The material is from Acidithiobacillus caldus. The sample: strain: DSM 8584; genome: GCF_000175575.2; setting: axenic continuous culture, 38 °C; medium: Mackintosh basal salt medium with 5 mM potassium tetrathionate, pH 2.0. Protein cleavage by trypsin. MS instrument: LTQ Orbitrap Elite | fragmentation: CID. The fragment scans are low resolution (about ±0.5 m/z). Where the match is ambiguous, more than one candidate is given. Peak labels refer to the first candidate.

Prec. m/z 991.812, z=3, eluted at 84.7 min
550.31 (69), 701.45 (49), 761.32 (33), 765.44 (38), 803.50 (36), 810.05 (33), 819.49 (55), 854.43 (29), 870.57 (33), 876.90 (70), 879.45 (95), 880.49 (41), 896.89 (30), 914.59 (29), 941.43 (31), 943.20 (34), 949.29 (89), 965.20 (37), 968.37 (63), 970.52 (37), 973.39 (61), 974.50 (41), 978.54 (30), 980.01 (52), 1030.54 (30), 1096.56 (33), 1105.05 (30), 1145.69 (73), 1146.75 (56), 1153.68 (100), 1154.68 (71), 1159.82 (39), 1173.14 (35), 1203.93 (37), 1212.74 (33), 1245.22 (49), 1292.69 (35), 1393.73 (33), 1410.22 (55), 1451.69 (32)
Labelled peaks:
| m/z | ion |
|---|---|
| 879.45 | y7 |
| 1145.69 | b11 |
| 876.90 | b16++ |
| 550.31 | y4 |
| 968.37 | y25+++ |
| 1146.75 | b11 iso1 |
| 880.49 | y7 iso1 |
| 765.44 | y6 |
| 803.50 | b7 |
| 1292.69 | b12 |
| 1393.73 | b13 |
| 1212.74 | b22++ |
| 761.32 | b14++ |
| 1451.69 | y25++ |
| 941.43 | b17++ |
| 1030.54 | b10 |
| 978.54 | y8 |
| 1105.05 | b20++ |
Candidates:
#1 AVYEALRGGLDFTKDDEN[Deamidated]VNSQPFMR, outside chance
#2 AVYEALRGGLDFTKDDENVN[Deamidated]SQPFMR, outside chance
Localization is not certain.